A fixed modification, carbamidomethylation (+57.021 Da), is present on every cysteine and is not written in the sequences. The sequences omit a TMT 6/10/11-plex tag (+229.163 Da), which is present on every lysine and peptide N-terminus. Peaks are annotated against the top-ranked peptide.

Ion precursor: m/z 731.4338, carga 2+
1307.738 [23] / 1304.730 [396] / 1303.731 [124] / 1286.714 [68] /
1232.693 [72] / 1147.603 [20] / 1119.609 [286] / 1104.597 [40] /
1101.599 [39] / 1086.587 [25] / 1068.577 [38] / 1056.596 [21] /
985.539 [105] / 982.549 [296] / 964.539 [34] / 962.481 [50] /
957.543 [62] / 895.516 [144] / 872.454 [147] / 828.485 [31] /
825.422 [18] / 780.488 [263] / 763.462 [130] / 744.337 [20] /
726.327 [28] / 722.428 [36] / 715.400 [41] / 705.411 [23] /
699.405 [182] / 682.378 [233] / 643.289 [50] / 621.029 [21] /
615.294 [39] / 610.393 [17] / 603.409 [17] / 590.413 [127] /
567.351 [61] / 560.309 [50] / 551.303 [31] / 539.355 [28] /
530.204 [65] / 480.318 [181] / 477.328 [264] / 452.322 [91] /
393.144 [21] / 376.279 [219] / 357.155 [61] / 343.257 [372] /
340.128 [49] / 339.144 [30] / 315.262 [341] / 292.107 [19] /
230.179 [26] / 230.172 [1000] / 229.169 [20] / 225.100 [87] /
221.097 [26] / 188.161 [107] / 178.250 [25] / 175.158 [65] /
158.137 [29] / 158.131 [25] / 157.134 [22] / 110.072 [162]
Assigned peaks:
110.07 immonium H
225.10 int(HS)
230.17 whole tag
315.26 a1
340.13 int(HSD)
343.26 b1
376.28 y1
393.14 int(SDW(+3.99))
452.32 a2
477.33 y2
480.32 b2
530.20 int(HSDW(+3.99))
539.36 a3
551.30 y7-H2O²⁺
560.31 y7²⁺
567.35 b3
590.41 y3
682.38 b4
722.43 precursor-H2O²⁺
763.46 y4-NH3
780.49 y4
872.45 b5
895.52 y5
957.54 a6
964.54 y6-H2O
982.55 y6
985.54 b6
1068.58 b7-H2O
1086.59 b7
1101.60 y7-H2O
1119.61 y7
Putative peptide: IHSDW(+3.99)LTK
Chance of being right: 0.90
Alternatives: none found
Elemental formula: C61[13C]8H110N14[15N]2O18; Calculated mass: 1460.8393 Da; Precursor mass error: +9.4 ppm; Matched intensity: 74%; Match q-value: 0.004; Protein match: ATP-dependent Clp protease proteolytic subunit 1 (clpP1, Q250C6); Location: 141-148; Taxon: Desulfitobacterium hafniense; Residues whose order the peaks leave open: none

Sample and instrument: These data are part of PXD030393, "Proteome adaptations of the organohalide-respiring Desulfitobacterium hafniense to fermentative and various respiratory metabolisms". The sample material stems from Desulfitobacterium hafniense DCB-2. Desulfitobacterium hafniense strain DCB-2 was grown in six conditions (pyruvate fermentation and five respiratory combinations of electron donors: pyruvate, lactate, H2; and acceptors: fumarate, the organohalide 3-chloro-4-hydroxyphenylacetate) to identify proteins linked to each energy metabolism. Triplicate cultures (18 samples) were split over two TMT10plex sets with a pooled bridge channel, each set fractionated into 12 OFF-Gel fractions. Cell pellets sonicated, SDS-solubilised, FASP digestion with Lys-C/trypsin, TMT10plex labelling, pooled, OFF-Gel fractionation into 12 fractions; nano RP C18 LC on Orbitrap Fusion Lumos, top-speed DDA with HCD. Conditions of this sample: strain: DCB-2; material: cells; extract: OFF-Gel peptide fraction; fraction: 09. Enzymatic digestion was performed using trypsin. The measurements used Orbitrap Fusion Lumos as the mass spectrometer and HCD for fragmentation.